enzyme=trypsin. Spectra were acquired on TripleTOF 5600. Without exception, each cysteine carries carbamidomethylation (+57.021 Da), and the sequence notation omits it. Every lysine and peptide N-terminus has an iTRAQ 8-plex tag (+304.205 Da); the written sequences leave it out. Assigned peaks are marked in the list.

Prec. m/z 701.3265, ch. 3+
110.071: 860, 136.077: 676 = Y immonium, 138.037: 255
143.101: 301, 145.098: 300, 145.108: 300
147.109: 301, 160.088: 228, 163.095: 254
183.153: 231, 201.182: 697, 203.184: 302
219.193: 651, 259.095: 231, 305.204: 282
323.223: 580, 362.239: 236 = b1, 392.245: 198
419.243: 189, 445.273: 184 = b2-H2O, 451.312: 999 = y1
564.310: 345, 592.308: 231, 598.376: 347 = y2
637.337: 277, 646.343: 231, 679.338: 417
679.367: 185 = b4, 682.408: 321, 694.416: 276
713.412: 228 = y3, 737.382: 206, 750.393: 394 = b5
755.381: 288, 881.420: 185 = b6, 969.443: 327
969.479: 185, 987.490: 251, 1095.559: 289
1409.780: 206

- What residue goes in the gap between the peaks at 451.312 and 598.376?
  With a residue mass of 147.068, phenylalanine (F) matches the gap of 147.064.

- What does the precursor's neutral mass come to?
  With 1.00728 as the proton mass, (m/z − 1.00728) × 3 = 2100.958 Da.

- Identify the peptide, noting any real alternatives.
    GTTDAMDDDYDFK: almost certain

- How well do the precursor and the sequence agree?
  m/z (calc) = 701.3330; error = -9.2 ppm.

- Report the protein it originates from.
  CP-type G domain-containing protein (Ahy_A09g041846, A0A445BDX9), residues 558 to 570.

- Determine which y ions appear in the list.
  y1, y2 and y3.